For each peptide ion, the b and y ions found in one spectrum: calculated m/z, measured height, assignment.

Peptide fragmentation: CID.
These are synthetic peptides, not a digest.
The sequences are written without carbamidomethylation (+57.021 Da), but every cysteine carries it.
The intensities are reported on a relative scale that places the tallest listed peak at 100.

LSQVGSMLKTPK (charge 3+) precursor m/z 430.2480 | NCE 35
x=173.110 y=8 (y3 2+)
x=201.123 y=15 (b2)
x=244.166 y=1 (y2)
x=329.182 y=4 (b3)
x=345.213 y=2 (y3)
x=359.220 y=2 (y6 2+)
x=402.736 y=2 (y7 2+)
x=473.308 y=2 (y4)
x=480.781 y=34 (y9 2+)
x=544.810 y=100 (y10 2+)
x=571.816 y=2 (b11 2+)
x=586.392 y=2 (y5)
x=588.326 y=82 (y11 2+)

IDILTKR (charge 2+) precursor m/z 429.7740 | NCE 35
x=175.119 y=10 (y1)
x=229.118 y=15 (b2)
x=259.176 y=2 (y4 2+)
x=303.214 y=6 (y2)
x=315.719 y=100 (y5 2+)
x=342.202 y=14 (b3)
x=342.718 y=3 (b6 2+)
x=373.232 y=34 (y6 2+)
x=404.262 y=33 (y3)
x=455.286 y=2 (b4)
x=517.346 y=42 (y4)
x=556.334 y=2 (b5)
x=630.430 y=30 (y5)
x=684.429 y=2 (b6)
x=745.457 y=12 (y6)

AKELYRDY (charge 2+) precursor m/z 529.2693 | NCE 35
x=182.081 y=2 (y1)
x=200.139 y=21 (b2)
x=297.108 y=3 (y2)
x=329.182 y=13 (b3)
x=381.219 y=4 (b6 2+)
x=429.703 y=2 (y6 2+)
x=438.732 y=43 (b7 2+)
x=442.266 y=11 (b4)
x=453.209 y=9 (y3)
x=493.751 y=18 (y7 2+)
x=605.329 y=4 (b5)
x=616.273 y=36 (y4)
x=729.357 y=43 (y5)
x=761.430 y=5 (b6)
x=858.399 y=100 (y6)
x=876.457 y=3 (b7)

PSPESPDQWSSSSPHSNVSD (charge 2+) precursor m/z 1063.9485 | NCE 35
x=411.187 y=5 (b4)
x=498.219 y=9 (b5)
x=658.279 y=2 (y6)
x=710.299 y=15 (b7)
x=755.332 y=39 (y7)
x=803.842 y=3 (b15 2+)
x=838.358 y=8 (b8)
x=842.364 y=10 (y8)
x=847.358 y=4 (b16 2+)
x=858.858 y=3 (y16 2+)
x=904.380 y=11 (b17 2+)
x=929.396 y=8 (y9)
x=953.914 y=40 (b18 2+)
x=971.906 y=100 (y18 2+)
x=997.430 y=17 (b19 2+)
x=1016.428 y=32 (y10)
x=1024.437 y=18 (b9)
x=1103.460 y=22 (y11)
x=1198.501 y=2 (b11)
x=1285.533 y=6 (b12)
x=1289.539 y=10 (y12)
x=1372.565 y=10 (b13)
x=1417.598 y=12 (y13)
x=1606.677 y=6 (b15)
x=1629.678 y=18 (y15)
x=1716.710 y=2 (y16)
x=1845.752 y=2 (y17)

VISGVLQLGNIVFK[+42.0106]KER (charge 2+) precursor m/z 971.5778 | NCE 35
x=300.192 y=1 (b3)
x=304.162 y=6 (y2)
x=357.213 y=4 (b4)
x=432.257 y=10 (y3)
x=456.282 y=14 (b5)
x=538.317 y=2 (y8 2+)
x=566.827 y=4 (y9 2+)
x=569.366 y=6 (b6)
x=602.362 y=17 (y4)
x=623.369 y=9 (y10 2+)
x=687.399 y=6 (y11 2+)
x=697.424 y=15 (b7)
x=743.941 y=19 (y12 2+)
x=749.430 y=27 (y5)
x=755.953 y=7 (b14 2+)
x=793.475 y=5 (y13 2+)
x=810.508 y=13 (b8)
x=820.001 y=16 (b15 2+)
x=821.986 y=15 (y14 2+)
x=848.499 y=37 (y6)
x=865.502 y=52 (y15 2+)
x=867.530 y=4 (b9)
x=884.522 y=5 (b16 2+)
x=922.044 y=12 (y16 2+)
x=961.583 y=49 (y7)
x=981.573 y=4 (b10)
x=1075.626 y=19 (y8)
x=1094.657 y=13 (b11)
x=1132.647 y=100 (y9)
x=1193.725 y=8 (b12)
x=1245.731 y=59 (y10)
x=1340.794 y=2 (b13)
x=1373.790 y=37 (y11)
x=1486.874 y=27 (y12)
x=1510.899 y=7 (b14)
x=1585.942 y=1 (y13)
x=1642.964 y=2 (y14)
x=1729.996 y=4 (y15)
x=1768.037 y=9 (b16)

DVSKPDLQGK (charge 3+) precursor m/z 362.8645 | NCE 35
x=215.103 y=11 (b2)
x=215.618 y=2 (b4 2+)
x=436.745 y=100 (y8 2+)
x=486.280 y=1 (y9 2+)
x=657.357 y=2 (y6)

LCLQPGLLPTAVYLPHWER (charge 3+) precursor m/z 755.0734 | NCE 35
x=274.122 y=7 (b2)
x=387.206 y=4 (b3)
x=515.265 y=8 (b4)
x=684.857 y=5 (y11 2+)
x=724.353 y=6 (y5)
x=741.399 y=4 (y12 2+)
x=782.423 y=2 (b7)
x=826.451 y=2 (y14 2+)
x=837.437 y=1 (y6)
x=874.978 y=100 (y15 2+)
x=895.507 y=2 (b8)
x=939.007 y=11 (y16 2+)
x=995.549 y=23 (y17 2+)
x=1000.500 y=2 (y7)
x=1368.706 y=3 (y11)

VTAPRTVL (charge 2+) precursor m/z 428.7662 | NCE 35
x=132.102 y=9 (y1)
x=201.123 y=38 (b2)
x=231.170 y=6 (y2)
x=272.160 y=3 (b3)
x=293.190 y=3 (y5 2+)
x=313.685 y=3 (b6 2+)
x=328.708 y=19 (y6 2+)
x=332.218 y=2 (y3)
x=363.219 y=44 (b7 2+)
x=369.213 y=1 (b4)
x=379.232 y=8 (y7 2+)
x=488.319 y=4 (y4)
x=525.314 y=4 (b5)
x=585.372 y=68 (y5)
x=626.362 y=3 (b6)
x=656.409 y=100 (y6)
x=725.430 y=29 (b7)
x=757.457 y=11 (y7)

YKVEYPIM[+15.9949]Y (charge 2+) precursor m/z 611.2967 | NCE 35
x=182.081 y=3 (y1)
x=292.166 y=5 (b2)
x=329.117 y=15 (y2)
x=391.234 y=2 (b3)
x=442.201 y=2 (y3)
x=447.242 y=2 (b7 2+)
x=520.277 y=22 (b4)
x=520.760 y=52 (b8 2+)
x=529.765 y=4 (y8 2+)
x=539.253 y=100 (y4)
x=683.340 y=89 (b5)
x=702.317 y=25 (y5)
x=780.393 y=1 (b6)
x=831.359 y=2 (y6)
x=893.477 y=20 (b7)
x=930.428 y=7 (y7)
x=1040.512 y=13 (b8)

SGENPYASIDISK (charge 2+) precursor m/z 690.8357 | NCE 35
x=234.145 y=7 (y2)
x=274.103 y=6 (b3)
x=347.229 y=5 (y3)
x=388.146 y=23 (b4)
x=462.256 y=17 (y4)
x=485.199 y=3 (b5)
x=497.266 y=10 (y9 2+)
x=554.288 y=18 (y10 2+)
x=575.340 y=9 (y5)
x=618.809 y=3 (y11 2+)
x=647.320 y=1 (y12 2+)
x=648.262 y=8 (b6)
x=662.372 y=44 (y6)
x=719.299 y=10 (b7)
x=733.409 y=23 (y7)
x=806.332 y=3 (b8)
x=896.472 y=13 (y8)
x=919.416 y=6 (b9)
x=993.525 y=100 (y9)
x=1034.443 y=5 (b10)
x=1107.568 y=16 (y10)
x=1147.527 y=7 (b11)
x=1234.559 y=2 (b12)

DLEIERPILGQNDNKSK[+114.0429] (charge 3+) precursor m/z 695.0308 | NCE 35
x=229.118 y=15 (b2)
x=261.156 y=5 (y1)
x=348.188 y=6 (y2)
x=358.161 y=23 (b3)
x=410.201 y=3 (y6 2+)
x=427.224 y=1 (b7 2+)
x=471.245 y=10 (b4)
x=474.231 y=5 (y7 2+)
x=476.283 y=6 (y3)
x=483.766 y=1 (b8 2+)
x=502.741 y=17 (y8 2+)
x=540.308 y=12 (b9 2+)
x=559.283 y=22 (y9 2+)
x=568.819 y=8 (b10 2+)
x=590.326 y=13 (y4)
x=600.288 y=7 (b5)
x=632.848 y=4 (b11 2+)
x=664.352 y=14 (y11 2+)
x=705.353 y=10 (y5)
x=742.402 y=30 (y12 2+)
x=747.383 y=4 (b13 2+)
x=756.389 y=17 (b6)
x=804.405 y=3 (b14 2+)
x=806.924 y=29 (y13 2+)
x=819.396 y=20 (y6)
x=863.466 y=49 (y14 2+)
x=868.452 y=2 (b15 2+)
x=911.968 y=17 (b16 2+)
x=927.987 y=100 (y15 2+)
x=947.454 y=3 (y7)
x=966.525 y=17 (b8)
x=1004.476 y=9 (y8)
x=1079.609 y=15 (b9)
x=1117.560 y=2 (y9)
x=1136.631 y=6 (b10)
x=1264.690 y=2 (b11)

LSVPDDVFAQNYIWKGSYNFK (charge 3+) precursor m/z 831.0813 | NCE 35
x=715.341 y=1 (y6)
x=774.386 y=2 (y12 2+)
x=809.904 y=5 (y13 2+)
x=883.438 y=9 (y14 2+)
x=932.973 y=3 (y15 2+)
x=990.486 y=3 (y16 2+)
x=1048.000 y=3 (y17 2+)
x=1096.526 y=100 (y18 2+)
x=1146.060 y=7 (y19 2+)
x=1189.576 y=3 (y20 2+)

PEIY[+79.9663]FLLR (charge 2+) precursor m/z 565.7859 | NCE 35
x=175.119 y=5 (y1)
x=227.103 y=33 (b2)
x=288.203 y=13 (y2)
x=340.187 y=10 (b3)
x=401.287 y=9 (y3)
x=452.738 y=8 (y6 2+)
x=517.260 y=14 (y7 2+)
x=548.355 y=24 (y4)
x=583.216 y=7 (b4)
x=730.285 y=6 (b5)
x=791.385 y=54 (y5)
x=843.369 y=12 (b6)
x=904.469 y=100 (y6)
x=956.453 y=8 (b7)
x=1033.512 y=4 (y7)